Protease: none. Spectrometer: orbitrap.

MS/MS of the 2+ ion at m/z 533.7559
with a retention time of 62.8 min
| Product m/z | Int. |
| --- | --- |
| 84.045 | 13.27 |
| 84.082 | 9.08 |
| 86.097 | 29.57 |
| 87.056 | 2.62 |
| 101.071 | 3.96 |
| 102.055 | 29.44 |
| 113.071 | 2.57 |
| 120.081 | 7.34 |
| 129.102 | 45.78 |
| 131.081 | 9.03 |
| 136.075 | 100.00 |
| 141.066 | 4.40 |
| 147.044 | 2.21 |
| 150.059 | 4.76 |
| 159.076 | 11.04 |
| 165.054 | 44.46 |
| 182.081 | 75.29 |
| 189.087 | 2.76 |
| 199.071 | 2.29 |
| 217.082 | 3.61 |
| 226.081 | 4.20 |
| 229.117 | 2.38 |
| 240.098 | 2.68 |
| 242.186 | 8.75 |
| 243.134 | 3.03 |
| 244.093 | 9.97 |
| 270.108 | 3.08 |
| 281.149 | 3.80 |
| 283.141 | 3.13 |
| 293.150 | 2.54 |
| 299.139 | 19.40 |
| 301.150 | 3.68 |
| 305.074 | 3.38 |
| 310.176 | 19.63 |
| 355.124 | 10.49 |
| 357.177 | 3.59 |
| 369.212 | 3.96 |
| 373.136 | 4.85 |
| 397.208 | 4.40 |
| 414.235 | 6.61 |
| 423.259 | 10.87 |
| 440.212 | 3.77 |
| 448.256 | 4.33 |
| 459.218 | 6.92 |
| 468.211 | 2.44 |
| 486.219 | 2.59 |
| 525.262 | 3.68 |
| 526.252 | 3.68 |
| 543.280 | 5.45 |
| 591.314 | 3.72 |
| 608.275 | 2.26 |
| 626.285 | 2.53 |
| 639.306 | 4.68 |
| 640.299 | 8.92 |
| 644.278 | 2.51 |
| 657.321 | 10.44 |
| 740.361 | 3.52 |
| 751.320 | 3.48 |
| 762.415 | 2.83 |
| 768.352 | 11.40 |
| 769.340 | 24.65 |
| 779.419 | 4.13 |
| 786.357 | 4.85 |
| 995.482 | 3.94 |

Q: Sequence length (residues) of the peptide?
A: It contains 9 residues.

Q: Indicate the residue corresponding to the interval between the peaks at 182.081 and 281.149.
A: That is a gap of 99.068, so it matches valine (V) (residue mass 99.068).

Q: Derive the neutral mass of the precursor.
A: The calculation (m/z − 1.00728) × 2 returns 1065.497 Da.

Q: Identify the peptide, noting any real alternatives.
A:
1. QTALENEVY | near certain, 99%

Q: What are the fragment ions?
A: y1 = 182.081, y2 = 281.149, b3 = 301.150, b4 = 414.235, b5 = 543.280, b6 = 657.321, b7 = 786.357, b3-H2O = 283.141, b4-NH3 = 397.208, b5-H2O = 525.262, b5-NH3 = 526.252, b6-H2O = 639.306, b6-NH3 = 640.299, b7-H2O = 768.352, b7-NH3 = 769.340, a1 = 101.071, EN-H2O internal = 226.081, EV internal = 229.117, LE internal = 243.134, EN internal = 244.093, ENE-H2O internal = 355.124, LEN internal = 357.177, ENE internal = 373.136, LENE internal = 486.219, imm E-H2O = 84.045, imm L/I = 86.097, imm N = 87.056, imm E = 102.055, imm Y = 136.075

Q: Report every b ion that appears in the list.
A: b3, b4, b5, b6 and b7.

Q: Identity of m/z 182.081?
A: m/z 182.081 is assigned as y1, that is, the last residue (Y), charge 1+.

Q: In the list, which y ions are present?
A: y1 and y2.